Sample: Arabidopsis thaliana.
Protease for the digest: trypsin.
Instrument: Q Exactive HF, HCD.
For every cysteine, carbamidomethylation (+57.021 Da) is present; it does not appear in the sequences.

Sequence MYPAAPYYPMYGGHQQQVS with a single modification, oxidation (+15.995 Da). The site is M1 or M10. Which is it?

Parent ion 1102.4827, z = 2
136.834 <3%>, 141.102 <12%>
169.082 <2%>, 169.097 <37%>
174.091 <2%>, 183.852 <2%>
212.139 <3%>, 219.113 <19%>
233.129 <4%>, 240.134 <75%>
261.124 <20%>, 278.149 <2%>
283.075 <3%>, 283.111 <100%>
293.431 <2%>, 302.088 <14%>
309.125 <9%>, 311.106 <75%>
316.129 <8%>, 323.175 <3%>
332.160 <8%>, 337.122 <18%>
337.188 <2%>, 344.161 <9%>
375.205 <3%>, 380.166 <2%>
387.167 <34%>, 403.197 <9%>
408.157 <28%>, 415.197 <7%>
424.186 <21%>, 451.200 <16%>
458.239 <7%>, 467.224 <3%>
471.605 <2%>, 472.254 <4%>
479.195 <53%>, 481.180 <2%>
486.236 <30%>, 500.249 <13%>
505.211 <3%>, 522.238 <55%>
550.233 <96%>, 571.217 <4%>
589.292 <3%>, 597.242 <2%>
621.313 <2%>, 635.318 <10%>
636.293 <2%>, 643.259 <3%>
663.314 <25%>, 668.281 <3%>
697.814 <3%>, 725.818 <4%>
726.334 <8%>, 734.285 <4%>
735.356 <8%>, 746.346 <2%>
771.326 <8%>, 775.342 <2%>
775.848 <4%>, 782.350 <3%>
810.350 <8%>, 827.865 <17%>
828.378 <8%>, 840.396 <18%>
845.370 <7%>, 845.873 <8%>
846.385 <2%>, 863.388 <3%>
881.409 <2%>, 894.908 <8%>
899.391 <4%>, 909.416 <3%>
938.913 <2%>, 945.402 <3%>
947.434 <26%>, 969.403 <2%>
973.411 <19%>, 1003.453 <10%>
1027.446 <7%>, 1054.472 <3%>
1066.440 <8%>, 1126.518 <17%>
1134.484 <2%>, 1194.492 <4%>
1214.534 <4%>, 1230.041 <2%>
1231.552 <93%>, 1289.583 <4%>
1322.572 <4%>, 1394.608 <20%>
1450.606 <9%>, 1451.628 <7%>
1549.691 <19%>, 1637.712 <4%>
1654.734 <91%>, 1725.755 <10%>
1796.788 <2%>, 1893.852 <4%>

The site that agrees with b5+ at 550.233, y11+ at 1231.552 and y14+ at 1654.734 is M1 and not M10. The modification is placed on M1, which gives M[+15.9949]YPAAPYYPMYGGHQQQVS.

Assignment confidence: very strong, 99%
Fragment matches: internal-PA-CO 141.102 | internal-PA 169.097 | internal-YP-CO 233.129 | internal-PAA 240.134 | internal-YP 261.124 | a2+ 283.111 | b2+ 311.106 | internal-YPA 332.160 | internal-PAAP 337.188 | b3-CH4SO+ 344.161 | a3+ 380.166 | internal-YPAA 403.197 | b3+ 408.157 | b4-CH4SO+ 415.197 | internal-PYY 424.186 | a4+ 451.200 | b4+ 479.195 | b5-CH4SO+ 486.236 | internal-PAAPY 500.249 | a5+ 522.238 | b5+ 550.233 | y5+ 589.292 | internal-PAAPYY 663.314 | y12++ 697.814 | b7-CH4SO+ 746.346 | a7+ 782.350 | b7+ 810.350 | y14++ 827.865 | y8+ 840.396 | y15++ 863.388 | b8-CH4SO+ 909.416 | y17-NH3++ 938.913 | y17++ 947.434 | b8+ 973.411 | y9+ 1003.453 | y10+ 1134.484 | y11-NH3+ 1214.534 | y11+ 1231.552 | y12+ 1394.608 | y14-NH3+ 1637.712 | y14+ 1654.734 | y15+ 1725.755 | y16+ 1796.788 | y17+ 1893.852